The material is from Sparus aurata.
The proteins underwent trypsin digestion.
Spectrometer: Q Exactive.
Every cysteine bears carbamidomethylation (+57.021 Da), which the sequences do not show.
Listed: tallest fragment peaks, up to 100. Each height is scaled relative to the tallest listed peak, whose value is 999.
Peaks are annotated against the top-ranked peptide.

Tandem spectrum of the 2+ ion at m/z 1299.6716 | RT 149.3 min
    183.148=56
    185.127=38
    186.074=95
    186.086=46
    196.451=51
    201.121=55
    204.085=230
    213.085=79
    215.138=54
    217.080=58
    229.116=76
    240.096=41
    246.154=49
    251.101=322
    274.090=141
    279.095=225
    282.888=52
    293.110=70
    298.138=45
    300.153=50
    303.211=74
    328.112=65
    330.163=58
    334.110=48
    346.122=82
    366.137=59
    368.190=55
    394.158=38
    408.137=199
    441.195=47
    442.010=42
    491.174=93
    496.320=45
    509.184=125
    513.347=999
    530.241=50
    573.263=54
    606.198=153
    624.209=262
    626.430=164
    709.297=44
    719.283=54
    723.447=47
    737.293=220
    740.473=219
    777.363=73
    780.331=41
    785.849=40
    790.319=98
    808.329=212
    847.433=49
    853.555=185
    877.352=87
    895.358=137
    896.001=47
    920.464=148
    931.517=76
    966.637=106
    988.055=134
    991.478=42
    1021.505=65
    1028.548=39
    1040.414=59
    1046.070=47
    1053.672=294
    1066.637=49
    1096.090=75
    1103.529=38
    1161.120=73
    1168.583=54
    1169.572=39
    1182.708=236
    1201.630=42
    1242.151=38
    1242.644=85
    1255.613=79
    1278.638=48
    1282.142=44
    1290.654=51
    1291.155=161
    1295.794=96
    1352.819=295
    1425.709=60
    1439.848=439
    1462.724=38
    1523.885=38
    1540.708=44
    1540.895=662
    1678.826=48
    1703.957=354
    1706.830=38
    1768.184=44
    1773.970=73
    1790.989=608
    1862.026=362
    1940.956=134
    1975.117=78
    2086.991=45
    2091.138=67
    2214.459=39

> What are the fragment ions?
303.211 y2, 513.347 y4, 626.430 y5, 740.473 y6, 853.555 y7, 966.637 y8, 1053.672 y9, 1182.708 y10, 1295.794 y11, 1352.819 y12, 1439.848 y13, 1540.895 y14, 1703.957 y15, 1790.989 y16, 896.001 y16++, 1862.026 y17, 931.517 y17++, 1975.117 y18, 988.055 y18++, 1096.090 y20++, 1242.151 y22++, 279.095 b2, 408.137 b3, 509.184 b4, 624.209 b5, 737.293 b6, 808.329 b7, 895.358 b8, 496.320 y4-NH3, 723.447 y6-NH3, 1773.970 y16-NH3, 491.174 b4-H2O, 606.198 b5-H2O, 719.283 b6-H2O, 790.319 b7-H2O, 877.352 b8-H2O, 1040.414 b9-H2O, 251.101 a2, 709.297 a6, 780.331 a7, 1290.654 parent-H2O++, 1291.155 parent-NH3++, 185.127 int. LA, 201.121 int. SL, 217.080 int. TD, 229.116 int. DL, 293.110 int. YE, 300.153 int. DLA, 328.112 int. ETD-H2O, 330.163 int. TDL, 346.122 int. ETD, 394.158 int. YET, 1242.644 y22++ isotope

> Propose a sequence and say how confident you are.
- DYETDLASYTSGLESLLNIPIKR | very high